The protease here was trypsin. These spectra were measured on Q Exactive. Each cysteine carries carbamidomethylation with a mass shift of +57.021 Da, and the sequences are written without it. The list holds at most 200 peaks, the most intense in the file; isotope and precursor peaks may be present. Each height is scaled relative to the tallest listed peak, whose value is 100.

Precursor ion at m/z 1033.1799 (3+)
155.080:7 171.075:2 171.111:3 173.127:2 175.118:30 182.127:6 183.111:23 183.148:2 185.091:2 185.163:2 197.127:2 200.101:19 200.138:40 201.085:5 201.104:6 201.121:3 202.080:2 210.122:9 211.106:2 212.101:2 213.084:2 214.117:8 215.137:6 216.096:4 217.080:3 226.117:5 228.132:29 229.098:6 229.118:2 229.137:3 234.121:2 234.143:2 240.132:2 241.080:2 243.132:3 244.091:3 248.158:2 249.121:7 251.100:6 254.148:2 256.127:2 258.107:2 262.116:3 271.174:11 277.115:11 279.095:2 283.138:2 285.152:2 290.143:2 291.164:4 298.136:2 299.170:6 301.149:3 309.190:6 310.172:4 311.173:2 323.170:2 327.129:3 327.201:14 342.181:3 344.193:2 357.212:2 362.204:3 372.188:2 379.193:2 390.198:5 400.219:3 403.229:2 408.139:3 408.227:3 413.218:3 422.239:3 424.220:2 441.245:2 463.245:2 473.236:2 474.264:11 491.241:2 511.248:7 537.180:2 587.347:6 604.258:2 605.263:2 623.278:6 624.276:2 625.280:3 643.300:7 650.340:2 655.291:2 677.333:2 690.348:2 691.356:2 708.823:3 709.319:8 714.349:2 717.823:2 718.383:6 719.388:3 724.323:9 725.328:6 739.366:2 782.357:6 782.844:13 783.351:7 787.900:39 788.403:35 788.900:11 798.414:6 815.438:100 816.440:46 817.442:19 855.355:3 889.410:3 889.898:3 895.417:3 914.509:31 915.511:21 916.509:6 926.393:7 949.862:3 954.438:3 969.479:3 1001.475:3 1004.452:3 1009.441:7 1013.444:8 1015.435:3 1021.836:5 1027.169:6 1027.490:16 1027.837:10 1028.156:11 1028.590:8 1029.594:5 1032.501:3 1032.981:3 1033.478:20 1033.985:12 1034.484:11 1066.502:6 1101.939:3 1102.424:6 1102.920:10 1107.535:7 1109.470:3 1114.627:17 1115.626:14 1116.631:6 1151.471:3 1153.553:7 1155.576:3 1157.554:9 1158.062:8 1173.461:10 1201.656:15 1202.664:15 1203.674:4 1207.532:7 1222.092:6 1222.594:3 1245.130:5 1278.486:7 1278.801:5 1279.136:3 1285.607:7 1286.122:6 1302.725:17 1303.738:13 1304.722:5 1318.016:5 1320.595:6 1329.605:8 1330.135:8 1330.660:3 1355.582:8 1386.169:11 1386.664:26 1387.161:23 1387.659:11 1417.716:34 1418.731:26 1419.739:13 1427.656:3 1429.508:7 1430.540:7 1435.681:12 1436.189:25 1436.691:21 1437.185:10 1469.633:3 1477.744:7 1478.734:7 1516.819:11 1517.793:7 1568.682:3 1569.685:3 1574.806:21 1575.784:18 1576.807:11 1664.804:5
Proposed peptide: QVVNSQQTNEGLNFVDTSSLVPMIAIDR, carrying a sodium ion in place of a proton (+21.982 Da) at an undetermined site
How sure: highly likely
Precursor neutral mass: 3096.518 Da
Ion assignments: [(171.111, "int GL"), (173.127, "int SL-CO"), (175.118, "y(1)"), (183.111, "int SL-H2O"), (197.127, "int VP"), (200.138, "a(2)"), (201.104, "int PM-CO"), (201.121, "int SL"), (202.080, "int NS"), (210.122, "b(2)-H2O"), (211.106, "b(2)-NH3"), (214.117, "int VN"), (216.096, "int SQ"), (217.080, "int DT"), (228.132, "b(2)"), (229.098, "int PM"), (229.118, "int ID"), (229.137, "b(2) isotope"), (234.121, "int NF-CO"), (262.116, "int NF"), (283.138, "int VNS-H2O"), (285.152, "int GLN"), (290.143, "y(2)"), (301.149, "int VNS"), (309.190, "b(3)-H2O"), (310.172, "b(3)-NH3"), (327.201, "b(3)"), (342.181, "int PMI"), (400.219, "int VVNS"), (403.229, "y(3)"), (408.227, "y(7)++"), (413.218, "int PMIA"), (424.220, "b(4)-NH3"), (441.245, "b(4)"), (474.264, "y(4)"), (511.248, "b(5)-NH3"), (587.347, "y(5)"), (718.383, "y(6)"), (719.388, "y(6) isotope"), (798.414, "y(7)-NH3"), (815.438, "y(7)"), (816.440, "y(7) isotope"), (817.442, "y(7) 2nd isotope"), (914.509, "y(8)"), (915.511, "y(8) isotope"), (916.509, "y(8) 2nd isotope"), (1027.169, "precursor-H2O+++"), (1027.490, "precursor-NH3+++"), (1114.627, "y(10)"), (1115.626, "y(10) isotope"), (1116.631, "y(10) 2nd isotope"), (1157.554, "y(21)++"), (1158.062, "y(21)++ isotope"), (1201.656, "y(11)"), (1202.664, "y(11) isotope"), (1203.674, "y(11) 2nd isotope"), (1207.532, "b(11)"), (1285.607, "y(23)++"), (1302.725, "y(12)"), (1303.738, "y(12) isotope"), (1320.595, "b(12)"), (1386.169, "y(25)++"), (1386.664, "y(25)++ isotope"), (1387.161, "y(25)++ 2nd isotope"), (1387.659, "y(25)++ 3rd isotope"), (1417.716, "y(13)"), (1418.731, "y(13) isotope"), (1419.739, "y(13) 2nd isotope"), (1435.681, "y(26)++"), (1436.189, "y(26)++ isotope"), (1436.691, "y(26)++ 2nd isotope"), (1437.185, "y(26)++ 3rd isotope"), (1516.819, "y(14)")]